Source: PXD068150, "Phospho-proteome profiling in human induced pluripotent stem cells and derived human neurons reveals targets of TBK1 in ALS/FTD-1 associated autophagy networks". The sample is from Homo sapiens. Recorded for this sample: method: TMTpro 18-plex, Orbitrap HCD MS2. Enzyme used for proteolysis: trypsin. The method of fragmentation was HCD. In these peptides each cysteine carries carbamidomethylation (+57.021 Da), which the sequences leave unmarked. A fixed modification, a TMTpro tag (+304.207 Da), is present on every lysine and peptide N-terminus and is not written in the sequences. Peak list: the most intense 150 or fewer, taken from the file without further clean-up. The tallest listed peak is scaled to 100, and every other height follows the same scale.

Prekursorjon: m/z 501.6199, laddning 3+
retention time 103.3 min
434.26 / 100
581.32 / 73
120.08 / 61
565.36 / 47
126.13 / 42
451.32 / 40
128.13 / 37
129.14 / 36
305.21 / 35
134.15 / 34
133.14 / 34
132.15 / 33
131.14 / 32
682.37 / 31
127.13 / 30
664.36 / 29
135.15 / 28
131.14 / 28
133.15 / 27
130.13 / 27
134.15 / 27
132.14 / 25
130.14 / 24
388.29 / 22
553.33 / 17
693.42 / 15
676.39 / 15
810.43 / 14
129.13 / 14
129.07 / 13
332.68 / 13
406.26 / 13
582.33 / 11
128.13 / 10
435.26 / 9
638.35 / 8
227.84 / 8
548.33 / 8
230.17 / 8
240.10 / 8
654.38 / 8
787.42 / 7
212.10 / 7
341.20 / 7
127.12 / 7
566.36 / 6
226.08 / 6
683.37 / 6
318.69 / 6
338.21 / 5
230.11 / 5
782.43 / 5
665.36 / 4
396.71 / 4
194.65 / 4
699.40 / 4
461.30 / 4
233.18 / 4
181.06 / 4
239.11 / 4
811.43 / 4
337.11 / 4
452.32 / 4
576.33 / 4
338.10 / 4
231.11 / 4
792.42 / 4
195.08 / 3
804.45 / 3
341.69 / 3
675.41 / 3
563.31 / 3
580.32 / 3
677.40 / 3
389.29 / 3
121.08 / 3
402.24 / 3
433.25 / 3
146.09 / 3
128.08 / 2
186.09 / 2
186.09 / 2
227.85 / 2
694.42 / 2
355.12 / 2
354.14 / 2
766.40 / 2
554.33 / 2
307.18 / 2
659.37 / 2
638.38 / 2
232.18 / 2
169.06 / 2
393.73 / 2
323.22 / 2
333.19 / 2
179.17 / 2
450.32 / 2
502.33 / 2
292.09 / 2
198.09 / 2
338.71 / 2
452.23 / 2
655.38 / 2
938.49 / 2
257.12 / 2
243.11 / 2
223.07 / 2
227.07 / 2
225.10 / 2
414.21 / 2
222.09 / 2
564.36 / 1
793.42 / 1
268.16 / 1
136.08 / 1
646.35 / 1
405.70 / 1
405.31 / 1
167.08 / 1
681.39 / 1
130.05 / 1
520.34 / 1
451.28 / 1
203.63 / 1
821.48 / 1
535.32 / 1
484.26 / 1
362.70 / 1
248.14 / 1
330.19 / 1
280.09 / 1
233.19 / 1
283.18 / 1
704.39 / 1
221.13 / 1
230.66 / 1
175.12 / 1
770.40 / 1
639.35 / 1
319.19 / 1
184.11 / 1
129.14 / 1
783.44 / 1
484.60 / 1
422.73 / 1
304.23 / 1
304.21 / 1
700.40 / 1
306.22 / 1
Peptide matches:
- EFTQQNK - 0.99
PTMs: only the fixed ones; Mass error: -0.5 ppm; Matched intensity: 81%; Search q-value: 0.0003; Protein: Acetyl-CoA carboxylase 1 (ACACA, Q13085); Species: Homo sapiens; Order not shown by the fragments: none
Fragment annotation:
434.26  b1
581.32  b2
120.08  imm F
565.36  y2
126.13  reporter ion
451.32  y1
128.13  reporter ion
129.14  reporter ion
305.21  whole tag
134.15  reporter ion
133.14  reporter ion
132.15  reporter ion
131.14  reporter ion
682.37  b3
127.13  reporter ion
664.36  b3-18
135.15  reporter ion
131.14  reporter ion
133.15  reporter ion
130.13  reporter ion
134.15  reporter ion
132.14  reporter ion
130.14  reporter ion
553.33  a2
693.42  y3
676.39  y3-17
810.43  b4
129.13  reporter ion
406.26  a1
582.33  b2 13C
128.13  reporter ion
435.26  b1 13C
548.33  y2-17
654.38  a3
212.10  int(TQ-18)
127.12  reporter ion
566.36  y2 13C
683.37  b3 13C
230.11  int(TQ)
782.43  a4
665.36  b3-18 13C
811.43  b4 13C
452.32  y1 13C
792.42  b4-18
804.45  y4-17
675.41  y3-18
563.31  b2-18
677.40  y3-17 13C
121.08  imm F 13C
694.42  y3 13C
554.33  a2 13C
655.38  a3 13C
938.49  b5
257.12  int(QQ)
243.11  int(QN)
793.42  b4-18 13C
821.48  y4
283.18  y2^2
129.14  reporter ion
783.44  a4 13C
306.22  whole tag 13C